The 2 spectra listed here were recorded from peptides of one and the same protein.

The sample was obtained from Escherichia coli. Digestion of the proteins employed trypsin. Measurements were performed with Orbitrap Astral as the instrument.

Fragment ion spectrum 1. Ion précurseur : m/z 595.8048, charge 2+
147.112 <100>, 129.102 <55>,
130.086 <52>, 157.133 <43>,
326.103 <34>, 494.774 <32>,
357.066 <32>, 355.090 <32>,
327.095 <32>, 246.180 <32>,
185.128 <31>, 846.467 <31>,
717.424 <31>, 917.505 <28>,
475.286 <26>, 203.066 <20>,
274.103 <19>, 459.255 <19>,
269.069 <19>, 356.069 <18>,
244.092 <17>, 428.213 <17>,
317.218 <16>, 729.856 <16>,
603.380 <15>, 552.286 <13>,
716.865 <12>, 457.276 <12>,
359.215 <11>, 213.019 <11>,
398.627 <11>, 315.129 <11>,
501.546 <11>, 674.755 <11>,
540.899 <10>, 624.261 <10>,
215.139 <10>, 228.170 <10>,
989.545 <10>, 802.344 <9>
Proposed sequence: SDAAENKGTAVK
Estimated confidence: confident
Peak assignments: {"147.112": "y1", "246.180": "y2", "317.218": "y3", "475.286": "y5", "603.380": "y6", "717.424": "y7", "359.215": "y7++", "846.467": "y8", "917.505": "y9", "459.255": "y9++", "494.774": "y10++", "552.286": "y11++", "203.066": "b2", "274.103": "b3", "129.102": "y1-H2O", "130.086": "y1-NH3", "228.170": "y2-H2O", "457.276": "y5-H2O", "244.092": "internal EN", "315.129": "internal AEN"}

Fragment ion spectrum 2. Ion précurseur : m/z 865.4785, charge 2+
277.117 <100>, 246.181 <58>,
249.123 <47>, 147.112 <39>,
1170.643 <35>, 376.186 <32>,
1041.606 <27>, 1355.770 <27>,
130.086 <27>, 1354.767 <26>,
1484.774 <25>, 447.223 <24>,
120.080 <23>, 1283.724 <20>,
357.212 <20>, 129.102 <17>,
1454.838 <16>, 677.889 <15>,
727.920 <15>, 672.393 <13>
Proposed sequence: FEVALENVRPTVEVK
Estimated confidence: confident
Peak assignments: {"147.112": "y1", "246.181": "y2", "672.393": "y6", "1041.606": "y9", "1170.643": "y10", "1283.724": "y11", "1354.767": "y12", "677.889": "y12++", "277.117": "b2", "376.186": "b3", "447.223": "b4", "1484.774": "b13", "129.102": "y1-H2O", "130.086": "y1-NH3", "357.212": "y3-H2O", "249.123": "a2", "120.080": "imm(F)", "1355.770": "y12 13C"}

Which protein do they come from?
Small ribosomal subunit protein uS7 (rpsG, P66607).

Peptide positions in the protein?
FEVALENVRPTVEVK (62-76), SDAAENKGTAVK (125-136).

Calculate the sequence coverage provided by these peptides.
The covered part amounts to 27 of 156 residues (17%).